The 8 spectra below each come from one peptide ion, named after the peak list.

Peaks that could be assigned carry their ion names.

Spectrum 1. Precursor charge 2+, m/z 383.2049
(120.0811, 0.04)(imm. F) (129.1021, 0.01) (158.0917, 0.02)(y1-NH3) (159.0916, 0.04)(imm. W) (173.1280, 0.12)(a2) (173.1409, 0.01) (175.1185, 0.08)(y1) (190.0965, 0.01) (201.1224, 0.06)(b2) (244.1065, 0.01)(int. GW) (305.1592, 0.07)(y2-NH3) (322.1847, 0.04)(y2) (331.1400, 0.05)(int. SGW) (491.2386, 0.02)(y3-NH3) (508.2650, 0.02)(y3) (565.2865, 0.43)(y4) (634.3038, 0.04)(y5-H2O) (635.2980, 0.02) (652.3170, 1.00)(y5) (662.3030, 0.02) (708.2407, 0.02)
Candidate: ISGWFR
P(correct): 0.99
Next best: none
Modified residues: none | Calculated mass: 764.3970 Da | Error: -2.2 ppm

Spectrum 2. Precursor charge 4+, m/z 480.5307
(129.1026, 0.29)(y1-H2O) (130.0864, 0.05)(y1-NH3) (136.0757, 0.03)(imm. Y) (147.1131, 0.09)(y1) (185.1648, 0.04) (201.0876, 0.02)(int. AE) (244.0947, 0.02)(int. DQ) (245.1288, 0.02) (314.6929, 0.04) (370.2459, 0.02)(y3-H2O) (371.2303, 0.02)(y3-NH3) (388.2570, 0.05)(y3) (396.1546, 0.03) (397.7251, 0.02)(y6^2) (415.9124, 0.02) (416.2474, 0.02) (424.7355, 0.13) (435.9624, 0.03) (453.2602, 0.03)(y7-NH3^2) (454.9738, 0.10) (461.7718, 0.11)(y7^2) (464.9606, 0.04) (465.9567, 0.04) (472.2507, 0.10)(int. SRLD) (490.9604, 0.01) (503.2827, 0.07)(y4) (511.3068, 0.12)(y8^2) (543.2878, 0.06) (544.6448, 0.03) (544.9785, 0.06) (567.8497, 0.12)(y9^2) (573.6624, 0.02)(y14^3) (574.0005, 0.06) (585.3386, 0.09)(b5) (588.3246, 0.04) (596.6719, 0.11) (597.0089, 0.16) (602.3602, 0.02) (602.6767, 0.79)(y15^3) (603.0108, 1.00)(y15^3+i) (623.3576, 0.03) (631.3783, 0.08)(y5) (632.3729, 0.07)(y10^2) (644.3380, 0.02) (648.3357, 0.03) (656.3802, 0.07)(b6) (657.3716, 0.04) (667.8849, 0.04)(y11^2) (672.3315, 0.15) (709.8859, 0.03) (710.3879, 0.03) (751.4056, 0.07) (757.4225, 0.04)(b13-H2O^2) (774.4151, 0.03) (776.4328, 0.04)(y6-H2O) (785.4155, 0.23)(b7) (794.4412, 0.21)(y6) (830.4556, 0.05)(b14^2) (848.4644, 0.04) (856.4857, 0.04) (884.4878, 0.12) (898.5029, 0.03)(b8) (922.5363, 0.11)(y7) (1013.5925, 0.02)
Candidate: ISRLDAELVKYKDQIK
P(correct): 0.99
Next best: none
Modified residues: none | Calculated mass: 1918.0888 Da | Error: +2.6 ppm

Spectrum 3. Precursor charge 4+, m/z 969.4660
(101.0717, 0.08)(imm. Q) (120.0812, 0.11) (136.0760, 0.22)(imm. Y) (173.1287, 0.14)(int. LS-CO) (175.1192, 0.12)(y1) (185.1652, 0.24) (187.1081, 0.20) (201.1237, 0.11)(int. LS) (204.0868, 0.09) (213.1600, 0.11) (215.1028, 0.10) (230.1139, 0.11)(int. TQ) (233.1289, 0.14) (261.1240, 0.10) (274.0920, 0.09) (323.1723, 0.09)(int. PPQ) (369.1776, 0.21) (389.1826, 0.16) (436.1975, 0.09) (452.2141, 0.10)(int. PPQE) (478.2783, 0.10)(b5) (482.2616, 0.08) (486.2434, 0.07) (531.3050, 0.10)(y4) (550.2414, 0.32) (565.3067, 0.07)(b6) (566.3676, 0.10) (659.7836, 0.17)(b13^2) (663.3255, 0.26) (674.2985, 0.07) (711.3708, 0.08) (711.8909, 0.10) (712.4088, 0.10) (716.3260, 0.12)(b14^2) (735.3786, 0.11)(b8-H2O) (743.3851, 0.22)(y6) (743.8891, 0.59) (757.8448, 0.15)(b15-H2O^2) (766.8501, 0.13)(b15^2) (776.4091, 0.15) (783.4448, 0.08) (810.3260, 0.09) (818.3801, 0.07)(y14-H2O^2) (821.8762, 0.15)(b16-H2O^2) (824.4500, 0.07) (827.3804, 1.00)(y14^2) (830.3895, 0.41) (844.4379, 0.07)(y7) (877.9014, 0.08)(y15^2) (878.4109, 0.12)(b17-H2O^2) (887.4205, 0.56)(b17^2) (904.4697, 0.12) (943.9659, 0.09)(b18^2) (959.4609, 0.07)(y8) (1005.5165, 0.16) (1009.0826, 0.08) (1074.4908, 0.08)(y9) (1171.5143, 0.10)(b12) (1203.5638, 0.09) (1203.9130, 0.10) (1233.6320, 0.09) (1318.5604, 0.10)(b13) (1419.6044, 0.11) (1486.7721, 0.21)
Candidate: HGIGLSTSSDSEM[Oxidation]ITQLLAYTPPQEQDDTPDWVAR
P(correct): 0.90
Next best: none
Modified residues: oxidation on M13 | Calculated mass: 3873.8003 Da | Error: +8.9 ppm

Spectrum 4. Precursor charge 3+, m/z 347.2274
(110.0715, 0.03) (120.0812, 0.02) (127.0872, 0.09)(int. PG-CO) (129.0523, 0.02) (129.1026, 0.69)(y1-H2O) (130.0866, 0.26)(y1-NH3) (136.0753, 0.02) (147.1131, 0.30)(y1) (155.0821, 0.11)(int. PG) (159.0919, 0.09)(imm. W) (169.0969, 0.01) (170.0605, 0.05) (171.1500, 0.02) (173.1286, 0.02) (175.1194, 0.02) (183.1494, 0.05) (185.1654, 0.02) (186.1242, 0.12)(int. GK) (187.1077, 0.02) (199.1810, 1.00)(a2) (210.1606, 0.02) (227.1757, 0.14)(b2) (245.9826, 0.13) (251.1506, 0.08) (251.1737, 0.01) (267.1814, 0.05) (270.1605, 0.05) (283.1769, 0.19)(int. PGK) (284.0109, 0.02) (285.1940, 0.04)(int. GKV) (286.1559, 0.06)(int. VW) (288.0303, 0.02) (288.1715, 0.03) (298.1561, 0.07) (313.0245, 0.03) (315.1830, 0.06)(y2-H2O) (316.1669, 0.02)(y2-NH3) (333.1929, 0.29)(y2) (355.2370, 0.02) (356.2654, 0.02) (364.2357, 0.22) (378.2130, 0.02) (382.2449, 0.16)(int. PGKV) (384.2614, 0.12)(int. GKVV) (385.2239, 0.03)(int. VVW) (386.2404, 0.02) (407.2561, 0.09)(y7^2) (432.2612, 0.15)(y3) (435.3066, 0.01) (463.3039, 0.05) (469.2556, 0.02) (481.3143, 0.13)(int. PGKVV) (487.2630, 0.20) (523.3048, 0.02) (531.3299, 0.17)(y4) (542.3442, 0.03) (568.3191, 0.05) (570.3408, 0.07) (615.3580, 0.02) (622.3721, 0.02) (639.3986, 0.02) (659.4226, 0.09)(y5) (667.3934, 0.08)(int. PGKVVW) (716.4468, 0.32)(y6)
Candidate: LLPGKVVWK
P(correct): 0.99
Next best: none
Modified residues: none | Calculated mass: 1038.6590 Da | Error: +1.3 ppm

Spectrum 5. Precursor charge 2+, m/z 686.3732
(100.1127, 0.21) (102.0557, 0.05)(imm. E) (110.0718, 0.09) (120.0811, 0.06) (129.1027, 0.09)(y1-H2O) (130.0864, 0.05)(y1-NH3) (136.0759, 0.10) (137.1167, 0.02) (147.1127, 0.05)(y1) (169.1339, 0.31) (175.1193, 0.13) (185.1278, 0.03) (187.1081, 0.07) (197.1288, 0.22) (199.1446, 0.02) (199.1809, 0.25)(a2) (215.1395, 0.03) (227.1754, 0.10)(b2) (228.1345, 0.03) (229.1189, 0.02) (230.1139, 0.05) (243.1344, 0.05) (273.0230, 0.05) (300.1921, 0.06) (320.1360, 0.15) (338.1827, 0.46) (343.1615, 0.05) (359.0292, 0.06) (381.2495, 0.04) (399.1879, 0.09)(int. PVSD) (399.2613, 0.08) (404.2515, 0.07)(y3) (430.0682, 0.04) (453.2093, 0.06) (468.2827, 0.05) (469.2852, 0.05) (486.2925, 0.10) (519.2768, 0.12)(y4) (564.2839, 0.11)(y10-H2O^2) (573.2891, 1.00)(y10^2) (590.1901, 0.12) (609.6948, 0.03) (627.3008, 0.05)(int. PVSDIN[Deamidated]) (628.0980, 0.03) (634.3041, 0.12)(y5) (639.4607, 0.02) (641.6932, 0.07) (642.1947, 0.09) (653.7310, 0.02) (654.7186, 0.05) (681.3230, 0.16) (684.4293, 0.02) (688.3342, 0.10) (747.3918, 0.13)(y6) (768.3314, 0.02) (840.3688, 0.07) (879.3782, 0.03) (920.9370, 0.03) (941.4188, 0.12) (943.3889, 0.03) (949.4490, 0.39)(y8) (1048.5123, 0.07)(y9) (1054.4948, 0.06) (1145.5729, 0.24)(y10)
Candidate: LIPVSDIN[Deamidated]DKEK
P(correct): 0.99
Next best: none
Modified residues: deamidation on N8 | Calculated mass: 1370.7293 Da | Error: +1.8 ppm

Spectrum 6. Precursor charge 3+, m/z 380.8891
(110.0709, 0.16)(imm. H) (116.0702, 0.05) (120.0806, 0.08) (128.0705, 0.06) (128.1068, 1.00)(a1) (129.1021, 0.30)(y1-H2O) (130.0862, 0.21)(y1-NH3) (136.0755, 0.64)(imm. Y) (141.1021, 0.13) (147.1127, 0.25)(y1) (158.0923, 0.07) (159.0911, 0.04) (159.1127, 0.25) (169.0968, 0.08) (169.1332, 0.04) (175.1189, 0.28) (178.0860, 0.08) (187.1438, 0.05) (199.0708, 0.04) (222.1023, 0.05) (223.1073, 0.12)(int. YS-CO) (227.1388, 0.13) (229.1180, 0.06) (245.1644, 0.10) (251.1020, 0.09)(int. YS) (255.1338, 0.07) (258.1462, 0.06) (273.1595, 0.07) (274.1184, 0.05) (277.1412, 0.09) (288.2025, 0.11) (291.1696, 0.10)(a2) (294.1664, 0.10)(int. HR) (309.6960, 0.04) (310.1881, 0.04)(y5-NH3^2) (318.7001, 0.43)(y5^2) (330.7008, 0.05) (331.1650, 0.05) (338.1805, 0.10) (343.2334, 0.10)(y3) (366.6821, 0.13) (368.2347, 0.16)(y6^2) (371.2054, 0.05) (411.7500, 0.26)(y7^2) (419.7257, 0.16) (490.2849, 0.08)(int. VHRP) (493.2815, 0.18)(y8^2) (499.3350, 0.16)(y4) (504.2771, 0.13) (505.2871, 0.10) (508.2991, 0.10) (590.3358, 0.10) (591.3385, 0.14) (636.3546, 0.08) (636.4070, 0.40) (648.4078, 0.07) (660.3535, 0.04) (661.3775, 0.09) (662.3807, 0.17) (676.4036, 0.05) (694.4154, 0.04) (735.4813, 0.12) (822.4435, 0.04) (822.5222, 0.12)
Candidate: [Acetyl]-LYSVHRPVK
P(correct): 0.99
Next best: none
Modified residues: acetylation on the N-terminus | Calculated mass: 1139.6451 Da | Error: +0.3 ppm

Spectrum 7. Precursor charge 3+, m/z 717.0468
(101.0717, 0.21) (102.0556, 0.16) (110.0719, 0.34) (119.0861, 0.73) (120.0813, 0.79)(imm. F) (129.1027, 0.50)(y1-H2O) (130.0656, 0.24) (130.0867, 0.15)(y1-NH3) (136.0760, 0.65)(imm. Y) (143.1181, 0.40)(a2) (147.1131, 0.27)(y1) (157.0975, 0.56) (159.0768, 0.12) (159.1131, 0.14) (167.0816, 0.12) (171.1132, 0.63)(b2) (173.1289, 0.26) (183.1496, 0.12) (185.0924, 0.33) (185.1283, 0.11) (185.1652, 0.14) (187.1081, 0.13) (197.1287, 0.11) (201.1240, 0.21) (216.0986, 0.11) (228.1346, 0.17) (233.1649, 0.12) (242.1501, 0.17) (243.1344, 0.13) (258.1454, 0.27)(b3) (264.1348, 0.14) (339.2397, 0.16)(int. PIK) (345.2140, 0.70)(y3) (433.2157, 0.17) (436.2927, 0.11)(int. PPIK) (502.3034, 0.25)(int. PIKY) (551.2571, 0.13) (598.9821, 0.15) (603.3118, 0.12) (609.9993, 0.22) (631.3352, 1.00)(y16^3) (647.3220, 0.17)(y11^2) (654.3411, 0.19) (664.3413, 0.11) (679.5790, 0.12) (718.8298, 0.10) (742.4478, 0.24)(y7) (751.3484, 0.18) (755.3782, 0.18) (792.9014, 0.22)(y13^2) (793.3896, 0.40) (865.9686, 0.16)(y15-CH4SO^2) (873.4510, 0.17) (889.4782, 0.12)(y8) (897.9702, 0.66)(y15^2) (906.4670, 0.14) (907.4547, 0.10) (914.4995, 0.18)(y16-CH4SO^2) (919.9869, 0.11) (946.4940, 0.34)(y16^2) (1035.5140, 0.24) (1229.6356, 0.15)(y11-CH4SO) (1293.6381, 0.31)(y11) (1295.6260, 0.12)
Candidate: VASPPIKYPC[Carbamidomethyl]FM[Oxidation]GINIPTK
P(correct): 0.99
Next best: none
Modified residues: carbamidomethylation on C10 and oxidation on M12 | Calculated mass: 2148.1112 Da | Error: +3.4 ppm

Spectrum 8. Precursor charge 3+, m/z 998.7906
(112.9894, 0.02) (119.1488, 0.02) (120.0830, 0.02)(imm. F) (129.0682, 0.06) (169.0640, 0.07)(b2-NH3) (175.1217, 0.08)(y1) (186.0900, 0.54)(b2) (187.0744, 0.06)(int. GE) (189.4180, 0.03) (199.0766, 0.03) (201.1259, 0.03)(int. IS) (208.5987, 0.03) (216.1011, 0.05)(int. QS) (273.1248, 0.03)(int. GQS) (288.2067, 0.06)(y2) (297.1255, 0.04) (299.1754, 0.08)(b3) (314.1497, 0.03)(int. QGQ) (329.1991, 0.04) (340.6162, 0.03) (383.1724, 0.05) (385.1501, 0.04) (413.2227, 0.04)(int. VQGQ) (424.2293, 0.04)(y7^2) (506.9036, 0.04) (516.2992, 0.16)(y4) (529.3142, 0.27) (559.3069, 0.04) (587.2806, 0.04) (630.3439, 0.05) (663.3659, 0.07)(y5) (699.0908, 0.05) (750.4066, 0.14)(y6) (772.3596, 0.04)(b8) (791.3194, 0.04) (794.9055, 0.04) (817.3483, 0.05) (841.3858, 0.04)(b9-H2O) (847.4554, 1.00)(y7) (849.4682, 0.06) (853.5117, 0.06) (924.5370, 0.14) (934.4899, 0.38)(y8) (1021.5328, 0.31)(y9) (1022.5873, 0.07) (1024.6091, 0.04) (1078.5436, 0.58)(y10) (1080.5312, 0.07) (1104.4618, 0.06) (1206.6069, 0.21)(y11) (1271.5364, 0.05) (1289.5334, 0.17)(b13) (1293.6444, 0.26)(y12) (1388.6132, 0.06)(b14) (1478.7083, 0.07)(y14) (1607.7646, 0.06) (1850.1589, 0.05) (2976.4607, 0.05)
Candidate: GQISGEEASDEGEVQGQSQGSSPSFNNLR
P(correct): 0.90
Next best: none
Modified residues: none | Calculated mass: 2993.3235 Da | Error: +8.8 ppm

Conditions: This one is from Homo sapiens. Digestion was done with trypsin. MS2 fragmentation method: HCD.